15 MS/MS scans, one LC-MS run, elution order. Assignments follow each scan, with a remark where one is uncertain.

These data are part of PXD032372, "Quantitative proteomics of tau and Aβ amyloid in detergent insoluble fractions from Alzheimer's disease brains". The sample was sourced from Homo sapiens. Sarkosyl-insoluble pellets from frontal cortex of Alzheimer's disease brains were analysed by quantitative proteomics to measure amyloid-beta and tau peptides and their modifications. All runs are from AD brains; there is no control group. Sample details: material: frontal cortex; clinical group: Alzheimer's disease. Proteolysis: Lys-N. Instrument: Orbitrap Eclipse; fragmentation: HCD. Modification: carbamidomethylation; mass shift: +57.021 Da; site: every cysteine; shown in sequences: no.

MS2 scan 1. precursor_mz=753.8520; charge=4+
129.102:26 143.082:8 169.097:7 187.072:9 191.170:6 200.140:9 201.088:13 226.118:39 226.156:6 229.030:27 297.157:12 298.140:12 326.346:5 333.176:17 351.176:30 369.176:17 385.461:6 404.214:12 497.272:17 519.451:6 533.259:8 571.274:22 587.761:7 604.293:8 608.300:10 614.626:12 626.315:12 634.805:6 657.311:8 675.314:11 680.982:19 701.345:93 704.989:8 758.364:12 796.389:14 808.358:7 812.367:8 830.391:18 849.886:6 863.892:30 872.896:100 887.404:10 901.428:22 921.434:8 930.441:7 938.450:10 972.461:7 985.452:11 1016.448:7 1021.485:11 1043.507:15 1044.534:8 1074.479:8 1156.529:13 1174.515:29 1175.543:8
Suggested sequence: KAEGAATEEEGTPKESEPQAAAEPAEAKEG
How sure: 99%
Could also be: n/a
Molecular formula: C124H198N34O53
Protein's organism: Homo sapiens
Annotated peaks:
- 143.082: internal AA
- 169.097: internal PA
- 187.072: y(2)-H2O
- 200.140: b(2)
- 201.088: internal AE
- 226.118: internal PQ
- 226.156: internal PK
- 297.157: internal PQA
- 298.140: internal AEP
- 333.176: y(3)
- 351.176: y(7)++
- 369.176: b(4)-NH3
- 404.214: y(4)
- 497.272: internal PAEAK
- 533.259: y(5)
- 571.274: internal PKESE
- 587.761: b(12)++
- 604.293: y(6)
- 614.626: b(18)+++
- 626.315: internal PAEAKE
- 634.805: y(13)++
- 657.311: b(19)+++
- 680.982: b(20)+++
- 701.345: y(7)
- 758.364: b(8)
- 812.367: y(8)-H2O
- 830.391: y(8)
- 863.892: b(17)-H2O++
- 872.896: b(17)++
- 887.404: b(9)
- 901.428: y(9)
- 921.434: b(18)++
- 972.461: y(10)
- 985.452: b(19)++
- 1016.448: b(10)
- 1043.507: y(11)
- 1156.529: b(23)++
- 1174.515: b(12)

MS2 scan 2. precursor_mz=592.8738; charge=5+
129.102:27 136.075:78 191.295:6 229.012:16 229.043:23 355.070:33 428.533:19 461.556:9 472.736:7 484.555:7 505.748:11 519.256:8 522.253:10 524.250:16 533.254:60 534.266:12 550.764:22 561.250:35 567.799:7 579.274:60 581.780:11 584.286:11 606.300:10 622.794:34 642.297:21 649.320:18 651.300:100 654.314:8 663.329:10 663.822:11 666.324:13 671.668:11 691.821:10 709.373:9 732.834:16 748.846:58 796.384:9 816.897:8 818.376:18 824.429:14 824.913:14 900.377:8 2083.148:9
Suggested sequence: KGGSFGGRSSGSPYGGGYGSGGGSGGYGSRRF
How sure: 90%
Could also be: n/a
Molecular formula: C125H182N42O43
Protein's organism: Homo sapiens
Annotated peaks:
- 136.075: imm Y
- 461.556: b(15)+++
- 522.253: y(10)++
- 524.250: b(12)-H2O++
- 533.254: b(12)++
- 534.266: b(6)
- 550.764: y(11)++
- 579.274: y(12)++
- 581.780: b(13)++
- 622.794: y(13)++
- 642.297: y(14)-H2O++
- 651.300: y(14)++
- 654.314: b(14)-H2O++
- 691.821: b(15)++
- 732.834: y(15)++
- 748.846: b(17)++
- 818.376: y(18)++

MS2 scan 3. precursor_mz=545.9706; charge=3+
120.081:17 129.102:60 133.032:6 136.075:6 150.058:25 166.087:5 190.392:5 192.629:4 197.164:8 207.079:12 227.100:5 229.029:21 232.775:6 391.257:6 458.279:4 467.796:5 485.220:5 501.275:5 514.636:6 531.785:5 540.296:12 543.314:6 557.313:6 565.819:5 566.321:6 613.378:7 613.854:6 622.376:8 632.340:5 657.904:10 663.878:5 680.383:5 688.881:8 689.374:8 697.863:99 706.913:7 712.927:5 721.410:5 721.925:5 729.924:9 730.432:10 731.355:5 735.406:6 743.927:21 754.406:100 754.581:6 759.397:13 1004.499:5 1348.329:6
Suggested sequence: KISFRVNREIVSGM
How sure: 90%
Could also be: n/a
Molecular formula: C71H122N22O20S
Protein's organism: Homo sapiens
Annotated peaks:
- 120.081: imm F
- 150.058: y(1)
- 207.079: y(2)
- 458.279: b(4)-H2O
- 540.296: precursor-NH3+++
- 557.313: b(9)-NH3++
- 565.819: b(9)++
- 566.321: b(9)++ isotope
- 613.854: b(10)-NH3++
- 697.863: y(12)++
- 735.406: b(13)-NH3++
- 743.927: b(13)++
- 754.406: y(13)++

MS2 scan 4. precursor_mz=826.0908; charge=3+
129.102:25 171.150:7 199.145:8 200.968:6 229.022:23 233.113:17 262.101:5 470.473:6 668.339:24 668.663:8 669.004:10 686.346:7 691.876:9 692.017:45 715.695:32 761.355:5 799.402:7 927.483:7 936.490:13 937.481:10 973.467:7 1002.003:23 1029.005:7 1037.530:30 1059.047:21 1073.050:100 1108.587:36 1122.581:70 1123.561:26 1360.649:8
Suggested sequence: KTVCGVVSRRAAQLCGAGMAAVVD
How sure: 60%
Could also be: n/a
Annotated peaks:
- 171.150: internal VV-CO
- 199.145: internal VV
- 233.113: y(2)
- 927.483: b(18)-H2O++
- 936.490: b(18)++
- 1002.003: b(19)++
- 1029.005: b(20)-NH3++
- 1037.530: b(20)++
- 1073.050: b(21)++
- 1122.581: b(22)++

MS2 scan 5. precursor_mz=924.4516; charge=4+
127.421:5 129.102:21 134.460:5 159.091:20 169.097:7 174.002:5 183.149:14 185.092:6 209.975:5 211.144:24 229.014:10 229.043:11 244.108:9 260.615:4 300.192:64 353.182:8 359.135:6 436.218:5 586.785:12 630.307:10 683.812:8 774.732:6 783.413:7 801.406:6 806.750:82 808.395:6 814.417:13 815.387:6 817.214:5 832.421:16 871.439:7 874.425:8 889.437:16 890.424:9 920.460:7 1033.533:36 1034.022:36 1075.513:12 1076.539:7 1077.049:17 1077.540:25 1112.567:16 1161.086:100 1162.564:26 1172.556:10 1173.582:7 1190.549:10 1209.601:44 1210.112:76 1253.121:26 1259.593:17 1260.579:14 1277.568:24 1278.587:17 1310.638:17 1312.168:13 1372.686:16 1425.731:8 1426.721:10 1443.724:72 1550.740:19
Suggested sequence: KNSTGGTSVGWDSPPASPLQRQPSSPGPTPRNFSEA
How sure: 90%
Could also be: n/a
Molecular formula: C158H244N48O55
Protein's organism: Homo sapiens
Annotated peaks:
- 159.091: imm W
- 169.097: internal PA
- 183.149: internal PL-CO
- 185.092: internal SP
- 211.144: internal PL
- 244.108: internal GW
- 353.182: internal SPPA
- 359.135: internal GWD
- 436.218: b(10)-H2O++
- 586.785: y(11)++
- 630.307: y(12)++
- 806.750: y(23)+++
- 814.417: b(9)-H2O
- 815.387: b(17)++
- 832.421: b(9)
- 871.439: b(10)-H2O
- 889.437: b(10)
- 920.460: b(19)++
- 1033.533: y(19)++
- 1075.513: b(11)
- 1077.049: y(20)++
- 1112.567: y(21)++
- 1161.086: y(22)++
- 1172.556: y(11)
- 1190.549: b(12)
- 1209.601: y(23)++
- 1210.112: y(23)++ isotope
- 1253.121: y(24)++
- 1259.593: y(12)
- 1277.568: b(13)
- 1310.638: b(26)++

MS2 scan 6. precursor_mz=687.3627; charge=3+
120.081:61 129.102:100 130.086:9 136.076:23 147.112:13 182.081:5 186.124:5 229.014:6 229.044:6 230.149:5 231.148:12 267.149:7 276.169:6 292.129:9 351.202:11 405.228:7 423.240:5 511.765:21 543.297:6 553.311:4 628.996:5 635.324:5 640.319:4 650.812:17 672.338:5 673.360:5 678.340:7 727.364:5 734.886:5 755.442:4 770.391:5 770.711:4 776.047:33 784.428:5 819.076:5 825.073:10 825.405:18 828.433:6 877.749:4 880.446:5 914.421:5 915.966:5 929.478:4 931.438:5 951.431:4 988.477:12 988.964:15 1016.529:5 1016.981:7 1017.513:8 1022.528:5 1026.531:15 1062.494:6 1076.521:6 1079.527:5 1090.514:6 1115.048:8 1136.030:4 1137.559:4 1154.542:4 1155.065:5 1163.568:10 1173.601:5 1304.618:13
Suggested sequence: KTAPYKNVNIQNFHISW
How sure: 90%
Could also be: n/a
Molecular formula: C96H142N26O25
Protein's organism: Homo sapiens
Annotated peaks:
- 120.081: imm F
- 136.076: imm Y
- 230.149: b(2)
- 292.129: y(2)
- 543.297: b(5)-H2O
- 828.433: b(14)++
- 880.446: y(14)++
- 914.421: y(7)-NH3
- 915.966: y(15)++
- 931.438: y(7)

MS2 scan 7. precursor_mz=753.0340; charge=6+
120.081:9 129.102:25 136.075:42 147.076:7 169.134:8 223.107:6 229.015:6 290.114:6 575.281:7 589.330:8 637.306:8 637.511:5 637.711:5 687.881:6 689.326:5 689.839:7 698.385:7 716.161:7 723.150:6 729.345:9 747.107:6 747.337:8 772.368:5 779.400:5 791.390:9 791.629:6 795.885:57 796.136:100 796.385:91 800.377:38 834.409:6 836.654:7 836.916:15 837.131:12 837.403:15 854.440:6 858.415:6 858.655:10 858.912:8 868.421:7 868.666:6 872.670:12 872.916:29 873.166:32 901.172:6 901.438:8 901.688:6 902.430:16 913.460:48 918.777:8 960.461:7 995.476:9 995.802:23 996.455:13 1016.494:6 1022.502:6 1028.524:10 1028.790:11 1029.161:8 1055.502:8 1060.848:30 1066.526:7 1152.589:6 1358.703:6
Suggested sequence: KLDQEDALLGSYPVDDGCRIHVIDHSGARLGEYEDVSRVE
How sure: 90%
Could also be: n/a
Molecular formula: C192H302N56O68S
Protein's organism: Homo sapiens
Annotated peaks:
- 136.075: imm Y
- 589.330: y(5)
- 729.345: b(6)
- 800.377: b(7)
- 902.430: y(16)++
- 913.460: b(8)
- 918.777: y(24)+++
- 995.476: y(26)+++
- 995.802: y(26)+++ isotope
- 996.455: y(8)
- 1016.494: y(18)++
- 1060.848: y(28)+++
- 1066.526: b(10)-NH3
- 1152.589: b(11)-H2O

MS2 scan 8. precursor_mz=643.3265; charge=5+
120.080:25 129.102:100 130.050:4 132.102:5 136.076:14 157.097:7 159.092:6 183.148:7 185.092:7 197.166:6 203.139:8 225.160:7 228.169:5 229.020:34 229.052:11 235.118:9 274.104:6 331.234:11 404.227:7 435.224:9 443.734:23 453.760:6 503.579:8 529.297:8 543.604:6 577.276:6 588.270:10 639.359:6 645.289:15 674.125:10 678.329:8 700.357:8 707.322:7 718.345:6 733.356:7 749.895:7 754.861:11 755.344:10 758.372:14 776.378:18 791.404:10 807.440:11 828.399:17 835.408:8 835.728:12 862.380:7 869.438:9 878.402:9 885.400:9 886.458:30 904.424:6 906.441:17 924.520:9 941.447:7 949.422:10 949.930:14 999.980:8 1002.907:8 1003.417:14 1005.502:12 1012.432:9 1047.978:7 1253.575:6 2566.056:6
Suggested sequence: KLATDKNDPHLCDFIETHYLNEQVKAI
How sure: 90%
Could also be: n/a
Molecular formula: C142H222N38O45S
Protein's organism: Homo sapiens
Annotated peaks:
- 120.080: imm F
- 132.102: y(1)
- 136.076: imm Y
- 203.139: y(2)
- 225.160: b(2)-NH3
- 331.234: y(3)
- 435.224: b(8)-NH3++
- 443.734: b(8)++
- 503.579: b(13)+++
- 529.297: b(5)
- 754.861: b(13)++
- 776.378: y(19)+++
- 828.399: b(14)++
- 869.438: b(8)-NH3
- 886.458: b(8)
- 999.980: b(17)++

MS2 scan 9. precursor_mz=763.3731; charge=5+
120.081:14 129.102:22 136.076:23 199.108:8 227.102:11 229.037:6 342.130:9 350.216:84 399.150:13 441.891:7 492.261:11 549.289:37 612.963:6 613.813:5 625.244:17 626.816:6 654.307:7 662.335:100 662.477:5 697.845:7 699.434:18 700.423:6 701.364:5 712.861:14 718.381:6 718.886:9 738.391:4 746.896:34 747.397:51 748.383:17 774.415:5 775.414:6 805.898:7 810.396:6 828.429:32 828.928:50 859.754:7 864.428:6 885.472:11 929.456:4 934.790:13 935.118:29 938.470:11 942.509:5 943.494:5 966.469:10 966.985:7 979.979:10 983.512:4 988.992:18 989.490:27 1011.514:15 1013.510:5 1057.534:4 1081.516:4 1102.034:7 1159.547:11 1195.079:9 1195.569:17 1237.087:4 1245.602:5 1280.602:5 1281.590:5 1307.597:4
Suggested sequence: KSKIEDYFPEFARYTTPEDATPEPGEDPRVTRA
How sure: 90%
Could also be: n/a
Molecular formula: C169H254N44O57
Protein's organism: Homo sapiens
Annotated peaks:
- 120.081: imm F
- 136.076: imm Y
- 199.108: b(2)-NH3
- 227.102: internal PE
- 342.130: internal PED
- 350.216: y(6)++
- 399.150: internal PGED
- 441.891: y(12)+++
- 492.261: internal ARYT
- 549.289: y(10)++
- 612.963: y(17)+++
- 613.813: y(11)++
- 625.244: internal PEPGED
- 662.335: y(12)++
- 699.434: y(6)
- 712.861: y(13)++
- 748.383: y(14)++
- 805.898: y(15)++
- 810.396: y(22)+++
- 929.456: b(15)-H2O++
- 934.790: y(25)+++
- 935.118: y(25)+++ isotope
- 938.470: b(15)++
- 943.494: y(8)
- 979.979: b(16)-H2O++
- 988.992: b(16)++
- 989.490: b(16)++ isotope
- 1011.514: b(8)
- 1102.034: b(18)++
- 1159.547: b(19)++
- 1195.079: b(20)++
- 1237.087: b(21)-NH3++
- 1245.602: b(21)++

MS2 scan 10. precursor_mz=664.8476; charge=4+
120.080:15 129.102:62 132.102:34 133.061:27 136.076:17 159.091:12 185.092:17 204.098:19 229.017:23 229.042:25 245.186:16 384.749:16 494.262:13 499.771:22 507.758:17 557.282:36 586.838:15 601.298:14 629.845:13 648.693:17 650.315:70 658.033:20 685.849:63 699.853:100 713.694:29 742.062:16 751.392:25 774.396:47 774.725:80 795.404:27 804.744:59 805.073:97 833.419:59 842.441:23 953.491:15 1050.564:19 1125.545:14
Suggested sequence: KRVRLDDDDEGVPSSALREICLL
How sure: 90%
Could also be: n/a
Molecular formula: C111H190N34O39S
Protein's organism: Homo sapiens
Annotated peaks:
- 132.102: y(1)
- 245.186: y(2)
- 384.749: b(6)++
- 499.771: b(8)++
- 557.282: b(9)++
- 629.845: y(11)++
- 650.315: b(11)++
- 699.853: b(12)++
- 713.694: b(19)+++
- 751.392: b(20)+++
- 804.744: b(21)+++
- 805.073: b(21)+++ isotope
- 842.441: b(22)+++

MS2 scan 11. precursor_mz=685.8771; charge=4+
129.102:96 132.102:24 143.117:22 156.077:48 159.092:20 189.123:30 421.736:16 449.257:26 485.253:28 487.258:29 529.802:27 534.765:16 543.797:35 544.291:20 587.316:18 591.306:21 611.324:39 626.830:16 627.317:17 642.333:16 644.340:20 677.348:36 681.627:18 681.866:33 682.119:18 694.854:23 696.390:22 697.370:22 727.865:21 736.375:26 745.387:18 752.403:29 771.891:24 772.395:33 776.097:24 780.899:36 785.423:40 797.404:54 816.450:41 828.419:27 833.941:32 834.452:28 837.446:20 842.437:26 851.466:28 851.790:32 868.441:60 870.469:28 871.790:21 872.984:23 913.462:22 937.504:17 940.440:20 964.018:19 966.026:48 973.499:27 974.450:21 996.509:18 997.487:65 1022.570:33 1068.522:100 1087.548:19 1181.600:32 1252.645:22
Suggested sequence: KGPDWILGEIKTSGLRGRGGAGFPTGL
How sure: 90%
Could also be: n/a
Molecular formula: C123H198N36O35
Protein's organism: Homo sapiens
Annotated peaks:
- 132.102: y(1)
- 159.092: imm W
- 189.123: y(2)
- 591.306: y(6)
- 644.340: y(7)-H2O
- 681.627: precursor-NH3++++
- 697.370: b(6)
- 752.403: y(16)++
- 785.423: b(23)+++
- 816.450: y(17)++
- 851.466: b(25)+++
- 870.469: b(26)+++
- 872.984: y(18)++
- 937.504: y(19)++
- 966.026: y(20)++
- 996.509: b(9)
- 1022.570: y(21)++
Another precursor seems to contribute: KVQRAVCMLSNTTAIAEAWARLDH/4 at m/z 686.10, with y(1) 156.077, y(5) 611.324, y(6) 797.404, y(7) 868.441, b(8) 973.499, y(8) 997.487, y(9) 1068.522, y(10) 1181.600, y(11) 1252.645

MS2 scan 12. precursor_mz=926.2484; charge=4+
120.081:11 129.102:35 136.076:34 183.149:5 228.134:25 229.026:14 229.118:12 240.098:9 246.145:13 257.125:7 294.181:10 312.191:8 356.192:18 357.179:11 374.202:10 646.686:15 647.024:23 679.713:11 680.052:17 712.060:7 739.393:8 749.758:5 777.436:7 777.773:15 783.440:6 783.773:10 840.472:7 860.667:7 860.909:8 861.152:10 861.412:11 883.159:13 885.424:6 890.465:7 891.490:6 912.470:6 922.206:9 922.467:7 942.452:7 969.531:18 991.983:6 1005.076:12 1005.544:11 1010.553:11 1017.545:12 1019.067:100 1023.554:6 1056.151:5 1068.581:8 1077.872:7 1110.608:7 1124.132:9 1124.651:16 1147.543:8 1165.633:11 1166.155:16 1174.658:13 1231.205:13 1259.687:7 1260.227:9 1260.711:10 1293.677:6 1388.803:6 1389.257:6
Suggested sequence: KEFAQIIKIGRTHTQDAVPLTLGQEFSGYVQQV
How sure: 90%
Could also be: n/a
Molecular formula: C167H265N45O50
Protein's organism: Homo sapiens
Annotated peaks:
- 120.081: imm F
- 136.076: imm Y
- 228.134: y(2)-H2O
- 229.118: y(2)-NH3
- 246.145: y(2)
- 257.125: internal QQ
- 294.181: internal PLT-H2O
- 312.191: internal PLT
- 356.192: y(3)-H2O
- 357.179: y(3)-NH3
- 374.202: y(3)
- 646.686: b(17)+++
- 647.024: b(17)+++ isotope
- 679.713: b(18)+++
- 680.052: b(18)+++ isotope
- 712.060: b(19)+++
- 749.758: b(20)+++
- 783.440: b(21)+++
- 783.773: b(21)+++ isotope
- 969.531: b(17)++
- 1010.553: b(18)-NH3++
- 1019.067: b(18)++
- 1124.132: b(20)++
- 1166.155: b(21)-NH3++
- 1174.658: b(21)++
- 1231.205: b(22)++

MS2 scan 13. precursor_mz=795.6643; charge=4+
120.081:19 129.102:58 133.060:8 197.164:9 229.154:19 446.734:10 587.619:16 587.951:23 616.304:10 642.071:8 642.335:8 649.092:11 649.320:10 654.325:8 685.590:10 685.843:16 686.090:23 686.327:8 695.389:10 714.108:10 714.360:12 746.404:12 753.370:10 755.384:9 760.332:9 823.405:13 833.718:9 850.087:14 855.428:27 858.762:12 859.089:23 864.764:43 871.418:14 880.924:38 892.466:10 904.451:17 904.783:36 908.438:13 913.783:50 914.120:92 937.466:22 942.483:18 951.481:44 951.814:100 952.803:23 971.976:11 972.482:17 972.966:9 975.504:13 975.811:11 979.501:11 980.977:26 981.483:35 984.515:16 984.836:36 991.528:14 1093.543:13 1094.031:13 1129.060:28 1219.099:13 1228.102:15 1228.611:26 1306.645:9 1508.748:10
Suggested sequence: KIIFEDDRCLAFHDISPQAPTHFLVIP
How sure: 99%
Could also be: n/a
Molecular formula: C147H223N37O40S
Protein's organism: Homo sapiens
Annotated peaks:
- 120.081: imm F
- 229.154: y(2)
- 587.619: b(14)+++
- 587.951: b(14)+++ isotope
- 654.325: b(16)+++
- 695.389: internal PTHFLV
- 746.404: b(6)
- 823.405: b(13)++
- 864.764: b(22)+++
- 880.924: b(14)++
- 913.783: b(23)+++
- 914.120: b(23)+++ isotope
- 937.466: b(15)++
- 951.481: b(24)+++
- 951.814: b(24)+++ isotope
- 971.976: b(16)-H2O++
- 972.482: b(16)-NH3++
- 980.977: b(16)++
- 981.483: b(16)++ isotope
- 984.515: b(25)+++
- 1093.543: b(18)++
- 1129.060: b(19)++
- 1219.099: b(21)-H2O++
- 1228.102: b(21)++
- 1228.611: b(21)++ isotope
- 1508.748: b(12)

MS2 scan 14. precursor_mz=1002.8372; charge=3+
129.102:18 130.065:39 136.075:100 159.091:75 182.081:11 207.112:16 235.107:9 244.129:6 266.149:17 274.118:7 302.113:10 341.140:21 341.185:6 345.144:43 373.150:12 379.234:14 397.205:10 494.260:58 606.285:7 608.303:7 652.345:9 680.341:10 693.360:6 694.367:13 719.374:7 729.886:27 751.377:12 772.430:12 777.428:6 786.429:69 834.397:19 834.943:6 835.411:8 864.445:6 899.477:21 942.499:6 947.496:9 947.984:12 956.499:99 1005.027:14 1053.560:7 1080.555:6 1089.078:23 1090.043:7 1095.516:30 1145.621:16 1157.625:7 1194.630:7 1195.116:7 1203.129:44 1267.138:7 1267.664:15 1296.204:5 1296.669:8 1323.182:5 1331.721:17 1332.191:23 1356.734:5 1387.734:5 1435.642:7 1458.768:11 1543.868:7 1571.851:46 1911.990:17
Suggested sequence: KSWNETLTSRLAALPENPPAIDWAYY
How sure: 99%
Could also be: n/a
Molecular formula: C139H204N34O41
Protein's organism: Homo sapiens
Annotated peaks:
- 136.075: imm Y
- 159.091: imm W
- 182.081: y(1)
- 207.112: internal AY-CO
- 235.107: internal AY
- 266.149: internal PPA
- 274.118: internal SW
- 302.113: internal DW
- 345.144: y(2)
- 373.150: internal DWA
- 379.234: internal PPAI
- 397.205: internal PAID
- 494.260: internal PPAID
- 606.285: internal PENPPA
- 680.341: internal PPAIDW
- 694.367: b(12)++
- 729.886: b(13)++
- 777.428: b(14)-H2O++
- 786.429: b(14)++
- 899.477: b(16)++
- 947.496: b(17)-H2O++
- 947.984: b(17)-NH3++
- 956.499: b(17)++
- 1005.027: b(18)++
- 1053.560: b(19)++
- 1080.555: b(20)-NH3++
- 1089.078: b(20)++
- 1095.516: y(9)
- 1145.621: b(21)++
- 1203.129: b(22)++
- 1323.182: b(24)-NH3++
- 1387.734: b(12)
- 1435.642: y(12)
- 1458.768: b(13)
- 1571.851: b(14)
- 1911.990: b(17)

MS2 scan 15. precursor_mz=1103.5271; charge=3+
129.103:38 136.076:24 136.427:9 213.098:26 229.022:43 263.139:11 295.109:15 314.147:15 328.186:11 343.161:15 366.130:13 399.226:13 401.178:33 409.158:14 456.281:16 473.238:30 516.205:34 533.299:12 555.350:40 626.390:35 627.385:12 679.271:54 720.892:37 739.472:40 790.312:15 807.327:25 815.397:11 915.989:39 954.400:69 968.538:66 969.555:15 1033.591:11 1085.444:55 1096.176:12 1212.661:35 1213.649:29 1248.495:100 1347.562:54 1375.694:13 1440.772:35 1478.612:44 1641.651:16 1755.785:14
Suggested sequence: KVDIVAINDPFIDLNYMVYMFQYDSTHG
How sure: 99%
Could also be: n/a
Molecular formula: C152H222N34O45S2
Protein's organism: Homo sapiens
Annotated peaks:
- 136.076: imm Y
- 213.098: y(2)
- 263.139: internal VY
- 295.109: internal YM
- 314.147: y(3)
- 328.186: internal VDI
- 343.161: internal IND
- 366.130: internal YDS
- 399.226: internal DIVA
- 401.178: y(4)
- 409.158: internal NYM
- 456.281: b(4)
- 473.238: internal DPFI
- 516.205: y(5)
- 533.299: b(10)++
- 555.350: b(5)
- 626.390: b(6)
- 679.271: y(6)
- 720.892: b(13)++
- 739.472: b(7)
- 790.312: y(7)-NH3
- 807.327: y(7)
- 915.989: b(16)++
- 954.400: y(8)
- 968.538: b(9)
- 1085.444: y(9)
- 1212.661: b(11)
- 1248.495: y(10)
- 1347.562: y(11)
- 1440.772: b(13)
- 1478.612: y(12)
- 1641.651: y(13)